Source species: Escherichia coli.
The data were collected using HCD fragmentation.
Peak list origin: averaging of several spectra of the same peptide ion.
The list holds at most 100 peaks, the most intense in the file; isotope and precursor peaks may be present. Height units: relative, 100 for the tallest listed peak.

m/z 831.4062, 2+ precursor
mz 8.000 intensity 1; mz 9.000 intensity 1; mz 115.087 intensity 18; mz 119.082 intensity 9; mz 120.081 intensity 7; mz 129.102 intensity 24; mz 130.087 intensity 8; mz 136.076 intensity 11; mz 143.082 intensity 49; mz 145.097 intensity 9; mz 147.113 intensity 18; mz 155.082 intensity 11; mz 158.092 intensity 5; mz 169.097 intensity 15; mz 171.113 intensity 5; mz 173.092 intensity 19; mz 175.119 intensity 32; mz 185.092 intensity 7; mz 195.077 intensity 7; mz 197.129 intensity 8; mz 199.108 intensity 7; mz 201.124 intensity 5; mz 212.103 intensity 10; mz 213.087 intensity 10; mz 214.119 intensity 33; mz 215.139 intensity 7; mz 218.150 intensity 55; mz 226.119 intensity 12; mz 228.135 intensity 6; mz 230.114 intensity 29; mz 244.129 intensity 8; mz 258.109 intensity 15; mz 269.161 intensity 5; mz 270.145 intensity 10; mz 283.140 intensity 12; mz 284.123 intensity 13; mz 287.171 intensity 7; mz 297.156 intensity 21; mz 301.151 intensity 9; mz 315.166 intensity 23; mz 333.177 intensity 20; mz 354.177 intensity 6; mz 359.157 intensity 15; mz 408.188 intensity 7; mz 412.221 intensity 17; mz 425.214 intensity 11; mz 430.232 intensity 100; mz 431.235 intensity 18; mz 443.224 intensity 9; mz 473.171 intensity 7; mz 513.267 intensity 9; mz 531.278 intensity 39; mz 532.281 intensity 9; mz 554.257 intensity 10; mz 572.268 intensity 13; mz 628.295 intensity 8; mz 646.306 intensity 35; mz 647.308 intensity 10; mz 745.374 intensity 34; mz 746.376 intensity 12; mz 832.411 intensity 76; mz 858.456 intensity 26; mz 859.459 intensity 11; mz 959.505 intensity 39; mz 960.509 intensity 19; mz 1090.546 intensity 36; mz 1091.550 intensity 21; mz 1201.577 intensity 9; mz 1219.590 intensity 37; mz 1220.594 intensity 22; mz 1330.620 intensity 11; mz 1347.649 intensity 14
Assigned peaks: {"147.11": "y1", "218.15": "y2", "333.18": "y3", "430.23": "y4", "531.28": "y5", "646.31": "y6", "745.37": "y7", "858.46": "y8", "959.51": "y9", "1090.55": "y10", "1219.59": "y11", "1347.65": "y12", "143.08": "b2", "214.12": "b3", "315.17": "b4", "443.22": "b5", "572.27": "b6", "129.10": "y1-H2O", "130.09": "y1-NH3", "201.12": "y2-NH3", "412.22": "y4-H2O", "513.27": "y5-H2O", "628.30": "y6-H2O", "1201.58": "y11-H2O", "1330.62": "y12-NH3", "297.16": "b4-H2O", "425.21": "b5-H2O", "554.26": "b6-H2O", "115.09": "a2", "287.17": "a4", "145.10": "AT-CO internal", "155.08": "AT-H2O internal", "171.11": "TP-CO internal", "173.09": "AT internal", "185.09": "PN(+0.98)-CO internal", "197.13": "TL-H2O internal", "199.11": "TP internal", "212.10": "TQ-H2O internal", "213.09": "PN(+0.98) internal", "215.14": "TL internal", "226.12": "AAT-H2O internal", "230.11": "TQ internal", "244.13": "AAT internal", "258.11": "QE internal", "283.14": "ATQ-H2O internal", "284.12": "PN(+0.98)A internal", "301.15": "ATQ internal", "359.16": "TQE internal", "431.24": "y4 M+1", "532.28": "y5 M+1", "647.31": "y6 M+1", "746.38": "y7 M+1", "859.46": "y8 M+1", "960.51": "y9 M+1", "1091.55": "y10 M+1", "1220.59": "y11 M+1"}
Possible sequences: {"AAATQEMTLVDTPN(+0.98)AK": 0.99}
Modified residues: deamidation on N14
Calculated monoisotopic mass: 1660.7978 Da
Matched intensity: 84%
Bonds covered: 14 of 15
Residues whose order the peaks leave open: none